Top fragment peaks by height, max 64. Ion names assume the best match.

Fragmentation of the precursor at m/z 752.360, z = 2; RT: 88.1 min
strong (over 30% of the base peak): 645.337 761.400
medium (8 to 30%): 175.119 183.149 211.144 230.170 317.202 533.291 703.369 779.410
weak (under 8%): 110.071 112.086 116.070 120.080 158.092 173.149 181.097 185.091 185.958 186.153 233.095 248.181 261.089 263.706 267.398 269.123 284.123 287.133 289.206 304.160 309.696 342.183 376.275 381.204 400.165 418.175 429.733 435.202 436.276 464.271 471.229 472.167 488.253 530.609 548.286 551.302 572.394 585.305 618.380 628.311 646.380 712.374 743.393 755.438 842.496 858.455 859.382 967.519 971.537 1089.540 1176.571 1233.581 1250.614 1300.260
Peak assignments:
175.119 → y1 +R
304.160 → y2 +E
435.202 → y3 +M
548.286 → y4 +L
645.337 → y5 +P
317.202 → b1 +[+229.1629]-S
464.271 → b2 +F
859.382 → b5 +S[+79.9663]LD
158.092 → y1-NH3
287.133 → y2-NH3
418.175 → y3-NH3
628.311 → y5-NH3
1089.540 → y9-H3PO4
533.291 → b3-H3PO4
646.380 → b4-H3PO4
761.400 → b5-H3PO4
858.455 → b6-H3PO4
971.537 → b7-H3PO4
289.206 → a1
436.276 → a2
703.369 → prec-H3PO4++
183.149 → internal PL-CO
211.144 → internal PL
233.095 → internal ME-CO
261.089 → internal ME
342.183 → internal PLM
471.229 → internal PLME
112.086 → R-NH3 immonium
120.080 → F immonium
230.170 → tag ion
Plausible peptides:
- [+229.1629]-SFS[+79.9663]LDPLMER [0.99]
Modified residues: a TMT 6/10/11-plex tag on the N-terminus and phosphorylation on S3; Monoisotopic mass: 1502.7043 Da; Matched intensity: 73%; Cleavages seen: 7 of 9; Source protein: Tensin-2 (TNS2, Q63HR2); Organism: Homo sapiens; Observed mass: 1502.705 Da; Order not fixed by the main ion series: S3-D5

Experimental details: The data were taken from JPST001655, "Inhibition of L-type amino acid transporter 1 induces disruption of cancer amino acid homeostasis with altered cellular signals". The analysed material came from Homo sapiens. Sample conditions: material: biliary tract cancer cells; strain: KKU-100; time: 15 min; extract: Fe(III)-IMAC phosphopeptide enrichment. The protease here was trypsin. Measurements were performed with Q Exactive as the instrument.